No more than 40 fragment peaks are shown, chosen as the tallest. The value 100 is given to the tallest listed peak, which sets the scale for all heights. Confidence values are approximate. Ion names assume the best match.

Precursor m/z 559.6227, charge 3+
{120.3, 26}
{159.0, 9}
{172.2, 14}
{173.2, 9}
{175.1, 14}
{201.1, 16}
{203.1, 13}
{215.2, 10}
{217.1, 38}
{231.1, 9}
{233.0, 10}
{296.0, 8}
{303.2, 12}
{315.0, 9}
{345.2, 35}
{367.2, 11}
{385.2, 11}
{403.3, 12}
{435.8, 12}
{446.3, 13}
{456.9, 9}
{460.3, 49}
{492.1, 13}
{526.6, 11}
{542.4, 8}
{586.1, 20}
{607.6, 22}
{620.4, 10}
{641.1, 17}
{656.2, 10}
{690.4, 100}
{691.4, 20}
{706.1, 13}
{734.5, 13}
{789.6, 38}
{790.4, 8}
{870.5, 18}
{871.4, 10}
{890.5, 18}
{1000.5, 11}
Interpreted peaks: 175.1 is y1 +R | 345.2 is y3 +AV | 460.3 is y4 +D | 690.4 is y6 +MV | 789.6 is y7 +V | 890.5 is y8 +T | 656.2 is b6 | 385.2 is b7-18^2+ | 435.8 is b8-18^2+ | 217.1 is a2 | 691.4 is y6 13C | 790.4 is y7 13C
ID: MINSPLMTVMVDAVR
Confidence in the match: high
Monoisotopic mass: 1675.8460 Da; Precursor mass error: +0.2 ppm; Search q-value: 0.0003; Neutral mass: 1675.846 Da; Order not shown by the fragments: M1-L6, M10-V11, A13-V14

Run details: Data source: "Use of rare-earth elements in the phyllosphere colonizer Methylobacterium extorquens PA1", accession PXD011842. The sample material stems from Methylorubrum extorquens PA1. Experimental condition: strain: PA1; material: bacterial cells. Protease used: trypsin. Instrument: Orbitrap Fusion, HCD. MS2 resolution: low (0.5 m/z tolerance).